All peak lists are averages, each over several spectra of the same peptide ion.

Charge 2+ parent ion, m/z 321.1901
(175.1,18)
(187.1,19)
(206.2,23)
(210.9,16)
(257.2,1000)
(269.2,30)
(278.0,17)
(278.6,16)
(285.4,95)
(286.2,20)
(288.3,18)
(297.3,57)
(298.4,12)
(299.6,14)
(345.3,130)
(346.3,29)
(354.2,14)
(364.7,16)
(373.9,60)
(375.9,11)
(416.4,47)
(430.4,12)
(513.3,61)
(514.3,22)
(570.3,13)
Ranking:
#1 AGPAGIR: firm
Modified residues: none | Theoretical neutral mass: 640.3657 Da | Intensity explained: 81% | Protein: Dihydroxy-acid dehydratase (ilvD, P05791) | Residues: 380-386
Ion assignments:
257.2	y5^2
269.2	a4
285.4	y6^2
297.3	b4
345.3	y3
416.4	y4
513.3	y5
514.3	y5 isotope

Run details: The sample was taken from Escherichia coli. Fragmented using CID. Expect fragment mass errors of up to 0.5 m/z.